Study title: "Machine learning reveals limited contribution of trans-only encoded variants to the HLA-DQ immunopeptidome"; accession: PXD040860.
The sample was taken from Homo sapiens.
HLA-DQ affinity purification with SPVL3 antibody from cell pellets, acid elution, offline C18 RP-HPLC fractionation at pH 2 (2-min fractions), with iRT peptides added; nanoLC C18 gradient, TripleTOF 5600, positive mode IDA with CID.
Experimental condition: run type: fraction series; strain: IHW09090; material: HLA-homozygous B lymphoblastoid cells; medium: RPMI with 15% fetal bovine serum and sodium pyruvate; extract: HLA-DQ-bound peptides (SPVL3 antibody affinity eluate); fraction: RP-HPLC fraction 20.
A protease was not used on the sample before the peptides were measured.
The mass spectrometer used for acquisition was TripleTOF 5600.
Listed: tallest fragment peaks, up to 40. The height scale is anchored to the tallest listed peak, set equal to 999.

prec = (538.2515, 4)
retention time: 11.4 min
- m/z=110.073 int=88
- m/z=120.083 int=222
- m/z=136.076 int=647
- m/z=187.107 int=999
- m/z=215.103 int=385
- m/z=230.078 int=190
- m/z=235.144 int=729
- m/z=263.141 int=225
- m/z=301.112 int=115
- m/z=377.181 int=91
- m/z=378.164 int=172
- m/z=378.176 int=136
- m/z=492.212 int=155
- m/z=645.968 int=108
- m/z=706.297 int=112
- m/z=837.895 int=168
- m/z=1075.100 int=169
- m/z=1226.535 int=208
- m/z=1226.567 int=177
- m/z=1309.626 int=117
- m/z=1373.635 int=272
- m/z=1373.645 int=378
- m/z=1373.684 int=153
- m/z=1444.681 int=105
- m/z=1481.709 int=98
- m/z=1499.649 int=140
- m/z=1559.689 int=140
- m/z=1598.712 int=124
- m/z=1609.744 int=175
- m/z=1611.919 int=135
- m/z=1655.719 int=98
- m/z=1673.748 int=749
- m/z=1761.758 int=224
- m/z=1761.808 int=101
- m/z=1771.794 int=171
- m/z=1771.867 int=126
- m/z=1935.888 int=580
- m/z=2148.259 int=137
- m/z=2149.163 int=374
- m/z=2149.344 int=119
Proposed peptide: DVYVNDAFGTAHRAHSSM[+15.9949]VG, 90%
PTMs: oxidation on M18; Chemical formula: C91H136N28O31S; Monoisotopic mass: 2148.9647 Da; Mass error: +5.7 ppm; Explained intensity: 68%; Backbone bonds with an ion: 7 of 19
Assignments: 1226.567 [y12], 1373.635 [y13], 1444.681 [y14], 1559.689 [y15], 1673.748 [y16], 1935.888 [y18], 645.968 [y18+++], 215.103 [b2], 378.164 [b3], 706.297 [b6], 1609.744 [y16-CH4SO], 1655.719 [y16-H2O], 187.107 [a2], 230.078 [internal-ND], 235.144 [internal-VY-CO], 263.141 [internal-VY], 301.112 [internal-NDA], 377.181 [internal-YVN], 492.212 [internal-YVND], 110.073 [immonium H], 120.083 [immonium F], 136.076 [immonium Y]